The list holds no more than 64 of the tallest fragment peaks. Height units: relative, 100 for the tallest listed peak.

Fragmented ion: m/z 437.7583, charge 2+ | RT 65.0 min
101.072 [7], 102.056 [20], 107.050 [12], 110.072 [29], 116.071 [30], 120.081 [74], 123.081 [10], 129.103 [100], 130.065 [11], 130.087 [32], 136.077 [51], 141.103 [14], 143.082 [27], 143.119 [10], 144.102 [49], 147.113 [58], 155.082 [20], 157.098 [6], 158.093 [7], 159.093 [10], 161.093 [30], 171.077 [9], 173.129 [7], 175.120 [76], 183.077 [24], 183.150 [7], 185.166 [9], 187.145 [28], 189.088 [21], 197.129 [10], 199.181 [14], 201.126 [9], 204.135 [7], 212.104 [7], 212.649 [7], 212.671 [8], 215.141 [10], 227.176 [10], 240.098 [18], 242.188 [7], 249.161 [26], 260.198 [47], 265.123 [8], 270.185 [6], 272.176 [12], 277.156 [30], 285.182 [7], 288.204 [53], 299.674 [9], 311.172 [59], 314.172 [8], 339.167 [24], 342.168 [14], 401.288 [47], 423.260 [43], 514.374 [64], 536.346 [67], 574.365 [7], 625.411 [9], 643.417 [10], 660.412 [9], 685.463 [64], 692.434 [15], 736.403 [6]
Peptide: [Gln->pyro-Glu]-QAGVIYLK
Chance of being right: 0.99
Could also be: none in contention
Elemental formula: C42H67N9O11
Monoisotopic mass: 873.4960 Da
Precursor error: +6.9 ppm
Intensity explained: 38%
Bond coverage: 6 of 7
Neutral mass: 873.502 Da
Residues whose order the peaks leave open: Q1-A2
Marked peaks: y1-H2O (129.103), y4 (536.346), a4 (311.172), y1 (147.113), Imm-Y (136.077), y2 (260.198), y3 (423.260), y1-NH3 (130.087), b2 (183.077), b4 (339.167), a2 (155.082), b3 (240.098), y6 (692.434), Imm-Q (101.072), a3 (212.104), y2-H2O (242.188)

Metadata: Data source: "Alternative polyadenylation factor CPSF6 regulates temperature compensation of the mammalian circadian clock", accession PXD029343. The sample was taken from Homo sapiens. The study asks how knockdown of the polyadenylation factor CPSF6 alters temperature compensation of the circadian clock in human U-2 OS cells. Control (non-silencing shRNA) and CPSF6 knockdown cells were grown at 32, 37 and 39 °C in four replicates each. Proteomes were compared alongside 3′-end RNA-seq. The peptides result from digestion with trypsin. Fragmentation was carried out by HCD, with Q Exactive HF as the instrument.